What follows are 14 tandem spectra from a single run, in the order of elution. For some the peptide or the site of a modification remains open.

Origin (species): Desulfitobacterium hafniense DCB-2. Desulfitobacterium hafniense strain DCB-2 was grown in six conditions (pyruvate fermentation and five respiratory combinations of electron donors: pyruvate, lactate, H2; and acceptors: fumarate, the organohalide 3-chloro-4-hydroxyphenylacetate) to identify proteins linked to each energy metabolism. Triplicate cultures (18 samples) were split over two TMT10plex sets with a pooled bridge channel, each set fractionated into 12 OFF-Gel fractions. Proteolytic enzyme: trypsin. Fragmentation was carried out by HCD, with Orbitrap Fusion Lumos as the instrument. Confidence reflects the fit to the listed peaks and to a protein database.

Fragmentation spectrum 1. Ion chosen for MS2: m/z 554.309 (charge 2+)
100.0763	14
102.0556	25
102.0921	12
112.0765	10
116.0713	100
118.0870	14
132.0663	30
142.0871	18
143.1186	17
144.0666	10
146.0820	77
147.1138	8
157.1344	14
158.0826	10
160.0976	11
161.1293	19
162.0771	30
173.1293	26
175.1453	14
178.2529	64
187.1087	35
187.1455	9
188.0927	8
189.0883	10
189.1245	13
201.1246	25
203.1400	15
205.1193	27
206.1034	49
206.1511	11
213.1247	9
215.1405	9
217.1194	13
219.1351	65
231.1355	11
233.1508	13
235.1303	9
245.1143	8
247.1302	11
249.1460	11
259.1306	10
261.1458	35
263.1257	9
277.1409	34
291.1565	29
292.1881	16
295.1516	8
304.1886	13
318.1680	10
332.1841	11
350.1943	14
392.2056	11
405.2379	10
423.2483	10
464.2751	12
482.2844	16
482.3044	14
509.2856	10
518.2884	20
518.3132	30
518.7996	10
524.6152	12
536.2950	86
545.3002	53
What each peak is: no assignments
Sequence: unassigned

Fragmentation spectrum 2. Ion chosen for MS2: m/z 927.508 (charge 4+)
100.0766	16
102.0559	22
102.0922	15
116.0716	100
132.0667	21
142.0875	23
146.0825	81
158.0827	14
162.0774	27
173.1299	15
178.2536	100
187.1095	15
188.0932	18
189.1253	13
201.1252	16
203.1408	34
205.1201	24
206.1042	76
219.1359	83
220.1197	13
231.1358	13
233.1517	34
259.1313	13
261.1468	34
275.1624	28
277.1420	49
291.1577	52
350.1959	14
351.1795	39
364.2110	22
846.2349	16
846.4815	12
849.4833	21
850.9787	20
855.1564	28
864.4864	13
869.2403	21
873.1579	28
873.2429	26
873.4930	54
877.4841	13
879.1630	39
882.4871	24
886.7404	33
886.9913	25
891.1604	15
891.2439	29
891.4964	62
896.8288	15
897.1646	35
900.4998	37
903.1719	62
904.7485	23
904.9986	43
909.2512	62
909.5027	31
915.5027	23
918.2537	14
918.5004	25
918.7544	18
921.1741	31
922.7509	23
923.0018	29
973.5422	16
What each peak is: no assignments
Sequence: none found

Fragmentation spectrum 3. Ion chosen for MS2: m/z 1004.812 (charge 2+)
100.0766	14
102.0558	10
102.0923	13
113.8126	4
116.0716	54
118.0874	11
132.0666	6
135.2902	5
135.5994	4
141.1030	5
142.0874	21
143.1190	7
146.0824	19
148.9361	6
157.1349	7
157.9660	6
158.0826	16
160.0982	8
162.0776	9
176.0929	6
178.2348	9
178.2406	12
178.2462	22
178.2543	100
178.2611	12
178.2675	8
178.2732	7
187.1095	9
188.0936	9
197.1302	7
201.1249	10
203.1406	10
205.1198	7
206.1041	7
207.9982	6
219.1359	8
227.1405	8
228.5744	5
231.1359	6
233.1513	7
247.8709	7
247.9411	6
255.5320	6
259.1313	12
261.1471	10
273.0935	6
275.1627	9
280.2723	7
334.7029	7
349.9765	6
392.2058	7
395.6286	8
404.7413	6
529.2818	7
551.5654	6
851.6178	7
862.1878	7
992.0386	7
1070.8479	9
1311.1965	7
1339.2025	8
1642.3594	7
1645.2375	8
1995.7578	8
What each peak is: no assignments
Sequence: no reliable match

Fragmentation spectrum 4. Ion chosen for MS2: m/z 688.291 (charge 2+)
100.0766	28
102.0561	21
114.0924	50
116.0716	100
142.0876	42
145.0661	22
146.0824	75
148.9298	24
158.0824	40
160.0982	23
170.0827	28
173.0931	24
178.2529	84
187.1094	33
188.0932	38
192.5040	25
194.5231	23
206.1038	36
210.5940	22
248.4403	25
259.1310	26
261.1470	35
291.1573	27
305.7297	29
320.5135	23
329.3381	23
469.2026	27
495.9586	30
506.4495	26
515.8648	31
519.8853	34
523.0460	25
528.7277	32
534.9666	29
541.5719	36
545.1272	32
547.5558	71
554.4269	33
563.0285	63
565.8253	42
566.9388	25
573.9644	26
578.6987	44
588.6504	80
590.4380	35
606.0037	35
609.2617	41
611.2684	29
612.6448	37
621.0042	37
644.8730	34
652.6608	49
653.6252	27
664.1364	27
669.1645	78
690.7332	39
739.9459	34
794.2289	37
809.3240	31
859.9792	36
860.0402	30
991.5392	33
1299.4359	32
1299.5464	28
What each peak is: no assignments
Sequence: not identified

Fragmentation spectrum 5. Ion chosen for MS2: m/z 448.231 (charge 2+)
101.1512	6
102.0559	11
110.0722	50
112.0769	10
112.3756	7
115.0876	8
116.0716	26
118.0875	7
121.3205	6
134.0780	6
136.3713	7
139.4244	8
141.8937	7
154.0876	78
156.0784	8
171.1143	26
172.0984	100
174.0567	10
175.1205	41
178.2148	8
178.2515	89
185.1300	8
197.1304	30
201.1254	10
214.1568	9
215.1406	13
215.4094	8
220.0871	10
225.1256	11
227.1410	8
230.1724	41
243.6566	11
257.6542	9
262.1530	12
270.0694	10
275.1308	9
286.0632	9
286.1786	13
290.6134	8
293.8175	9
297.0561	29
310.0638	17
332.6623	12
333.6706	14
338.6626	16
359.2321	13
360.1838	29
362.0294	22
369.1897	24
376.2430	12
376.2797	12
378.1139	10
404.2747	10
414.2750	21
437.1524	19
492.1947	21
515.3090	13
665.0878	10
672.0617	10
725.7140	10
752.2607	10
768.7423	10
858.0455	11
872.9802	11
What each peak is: no assignments
Sequence: unidentified

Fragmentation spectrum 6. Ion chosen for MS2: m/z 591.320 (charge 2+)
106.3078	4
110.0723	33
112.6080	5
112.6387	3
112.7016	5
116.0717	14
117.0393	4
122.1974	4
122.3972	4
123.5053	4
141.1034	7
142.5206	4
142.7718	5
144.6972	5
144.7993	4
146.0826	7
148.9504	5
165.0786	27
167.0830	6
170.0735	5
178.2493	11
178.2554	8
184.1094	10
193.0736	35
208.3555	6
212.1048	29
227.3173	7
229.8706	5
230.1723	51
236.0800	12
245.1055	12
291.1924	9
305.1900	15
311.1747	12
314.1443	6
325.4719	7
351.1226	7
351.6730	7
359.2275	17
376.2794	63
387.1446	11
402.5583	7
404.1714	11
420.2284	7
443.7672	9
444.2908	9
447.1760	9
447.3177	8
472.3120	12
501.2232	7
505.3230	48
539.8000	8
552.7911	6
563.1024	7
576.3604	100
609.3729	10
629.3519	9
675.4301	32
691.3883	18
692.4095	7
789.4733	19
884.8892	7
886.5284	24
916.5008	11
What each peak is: no assignments
Sequence: unknown

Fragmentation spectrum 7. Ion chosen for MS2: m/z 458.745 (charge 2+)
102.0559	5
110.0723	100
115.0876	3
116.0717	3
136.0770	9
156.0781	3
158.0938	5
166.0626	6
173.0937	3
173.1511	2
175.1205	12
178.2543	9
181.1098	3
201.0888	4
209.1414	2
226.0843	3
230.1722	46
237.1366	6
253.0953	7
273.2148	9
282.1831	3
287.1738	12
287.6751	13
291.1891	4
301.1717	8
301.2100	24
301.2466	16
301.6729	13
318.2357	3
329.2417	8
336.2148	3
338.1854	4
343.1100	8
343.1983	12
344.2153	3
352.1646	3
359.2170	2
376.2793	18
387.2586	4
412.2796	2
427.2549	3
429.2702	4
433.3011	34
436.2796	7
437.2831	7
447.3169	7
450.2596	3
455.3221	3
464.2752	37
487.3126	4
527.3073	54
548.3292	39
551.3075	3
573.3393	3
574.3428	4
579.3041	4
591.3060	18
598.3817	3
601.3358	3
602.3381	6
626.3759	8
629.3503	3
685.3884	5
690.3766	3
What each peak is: no assignments
Sequence: unknown

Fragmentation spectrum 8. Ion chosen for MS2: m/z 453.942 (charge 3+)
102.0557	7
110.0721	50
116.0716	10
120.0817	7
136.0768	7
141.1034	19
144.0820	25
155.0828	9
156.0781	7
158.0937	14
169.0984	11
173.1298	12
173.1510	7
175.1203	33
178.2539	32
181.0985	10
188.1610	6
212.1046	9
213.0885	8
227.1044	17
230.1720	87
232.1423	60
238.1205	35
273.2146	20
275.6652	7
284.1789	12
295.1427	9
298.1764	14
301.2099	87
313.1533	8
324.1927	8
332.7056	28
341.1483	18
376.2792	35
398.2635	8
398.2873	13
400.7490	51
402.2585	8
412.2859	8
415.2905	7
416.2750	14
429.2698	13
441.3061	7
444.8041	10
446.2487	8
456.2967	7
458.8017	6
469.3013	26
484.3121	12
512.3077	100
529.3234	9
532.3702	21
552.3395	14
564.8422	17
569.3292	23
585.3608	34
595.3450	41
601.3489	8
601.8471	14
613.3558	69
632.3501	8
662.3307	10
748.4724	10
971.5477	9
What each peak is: 158.0937 y1-NH3, 175.1203 y1, 230.1720 whole tag, 232.1423 y2, 402.2585 b3^2, 446.2487 b2, 458.8017 b4^2, 564.8422 b6^2
Sequence: (tmt)-TDK(tmt)LPDGR
Certainty: moderate, 75%
Not ruled out: anything else (very low, 25%)

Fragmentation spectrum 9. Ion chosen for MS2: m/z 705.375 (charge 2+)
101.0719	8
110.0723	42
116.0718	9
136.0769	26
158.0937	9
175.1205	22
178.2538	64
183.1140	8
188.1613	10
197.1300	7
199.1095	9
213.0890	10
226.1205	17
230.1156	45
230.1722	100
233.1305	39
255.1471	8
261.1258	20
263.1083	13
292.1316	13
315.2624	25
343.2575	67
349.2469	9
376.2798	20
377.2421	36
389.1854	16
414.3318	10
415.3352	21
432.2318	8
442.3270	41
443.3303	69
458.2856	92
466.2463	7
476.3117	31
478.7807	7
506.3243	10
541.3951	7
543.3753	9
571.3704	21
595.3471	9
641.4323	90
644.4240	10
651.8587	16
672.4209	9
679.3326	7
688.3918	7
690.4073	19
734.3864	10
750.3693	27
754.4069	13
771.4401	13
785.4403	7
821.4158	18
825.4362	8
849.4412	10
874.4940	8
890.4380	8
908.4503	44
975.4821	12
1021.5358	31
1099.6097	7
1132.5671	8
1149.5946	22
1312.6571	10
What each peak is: no assignments
Sequence: no confident match

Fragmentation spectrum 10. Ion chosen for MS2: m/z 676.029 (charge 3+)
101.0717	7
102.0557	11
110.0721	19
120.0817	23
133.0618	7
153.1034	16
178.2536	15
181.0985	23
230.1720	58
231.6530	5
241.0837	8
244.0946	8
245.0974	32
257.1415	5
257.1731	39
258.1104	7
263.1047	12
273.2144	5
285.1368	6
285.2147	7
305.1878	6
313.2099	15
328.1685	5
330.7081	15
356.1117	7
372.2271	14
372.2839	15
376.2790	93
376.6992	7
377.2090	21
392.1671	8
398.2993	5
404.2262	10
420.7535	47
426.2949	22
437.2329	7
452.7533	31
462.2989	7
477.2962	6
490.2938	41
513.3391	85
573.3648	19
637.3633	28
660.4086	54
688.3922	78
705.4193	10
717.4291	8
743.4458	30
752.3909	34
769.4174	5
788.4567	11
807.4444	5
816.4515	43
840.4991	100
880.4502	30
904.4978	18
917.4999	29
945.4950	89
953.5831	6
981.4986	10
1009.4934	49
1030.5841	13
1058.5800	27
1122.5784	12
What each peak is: no assignments
Sequence: not identified

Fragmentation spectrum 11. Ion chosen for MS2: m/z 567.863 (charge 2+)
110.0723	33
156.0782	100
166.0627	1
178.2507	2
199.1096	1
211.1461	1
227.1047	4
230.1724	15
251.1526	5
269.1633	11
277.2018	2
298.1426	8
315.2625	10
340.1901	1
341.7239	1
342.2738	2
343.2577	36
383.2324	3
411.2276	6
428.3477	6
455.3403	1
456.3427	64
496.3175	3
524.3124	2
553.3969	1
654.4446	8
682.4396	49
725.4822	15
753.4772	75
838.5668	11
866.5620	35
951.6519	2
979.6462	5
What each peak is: no assignments
Sequence: no reliable match

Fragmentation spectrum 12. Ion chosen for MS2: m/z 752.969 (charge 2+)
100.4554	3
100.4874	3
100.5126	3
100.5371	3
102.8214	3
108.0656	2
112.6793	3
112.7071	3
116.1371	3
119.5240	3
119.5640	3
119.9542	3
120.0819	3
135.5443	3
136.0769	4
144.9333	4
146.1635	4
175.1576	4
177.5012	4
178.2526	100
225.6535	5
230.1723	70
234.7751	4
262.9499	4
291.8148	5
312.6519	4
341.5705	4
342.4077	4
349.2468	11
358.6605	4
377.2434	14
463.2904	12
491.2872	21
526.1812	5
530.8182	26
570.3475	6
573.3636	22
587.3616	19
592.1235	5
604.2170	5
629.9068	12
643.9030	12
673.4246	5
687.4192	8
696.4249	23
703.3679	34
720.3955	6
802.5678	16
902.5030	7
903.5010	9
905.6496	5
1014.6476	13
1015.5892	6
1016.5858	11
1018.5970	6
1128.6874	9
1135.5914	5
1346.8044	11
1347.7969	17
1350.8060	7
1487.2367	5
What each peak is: 120.0819 imm(F), 230.1723 whole tag, 349.2468 a1, 377.2434 b1, 463.2904 a2, 491.2872 b2, 530.8182 b5^2, 570.3475 internal PDK(tmt), 587.3616 b6^2, 643.9030 b7^2, 687.4192 b8^2, 703.3679 b4, 802.5678 y5, 1014.6476 y7, 1128.6874 y8
Sequence: (tmt)-FNPDK(tmt)IISI
Certainty: high, 95%

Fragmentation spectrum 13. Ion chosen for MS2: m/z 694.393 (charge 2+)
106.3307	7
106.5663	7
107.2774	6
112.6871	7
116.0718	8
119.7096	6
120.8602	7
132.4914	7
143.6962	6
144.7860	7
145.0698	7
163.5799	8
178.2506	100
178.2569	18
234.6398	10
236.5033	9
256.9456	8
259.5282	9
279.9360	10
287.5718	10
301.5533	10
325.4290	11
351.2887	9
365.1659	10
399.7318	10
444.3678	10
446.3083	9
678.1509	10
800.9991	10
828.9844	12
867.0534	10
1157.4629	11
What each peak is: no assignments
Sequence: unassigned

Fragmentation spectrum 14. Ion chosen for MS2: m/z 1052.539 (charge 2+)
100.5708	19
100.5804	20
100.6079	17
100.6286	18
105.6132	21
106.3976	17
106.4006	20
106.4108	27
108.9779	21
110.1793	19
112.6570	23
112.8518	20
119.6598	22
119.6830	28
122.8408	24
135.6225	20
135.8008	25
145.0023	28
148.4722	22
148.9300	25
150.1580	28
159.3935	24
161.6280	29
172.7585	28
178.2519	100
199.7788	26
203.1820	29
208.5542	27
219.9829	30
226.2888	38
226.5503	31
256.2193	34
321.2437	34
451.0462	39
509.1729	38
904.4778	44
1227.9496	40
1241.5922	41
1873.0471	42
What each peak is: no assignments
Sequence: unassigned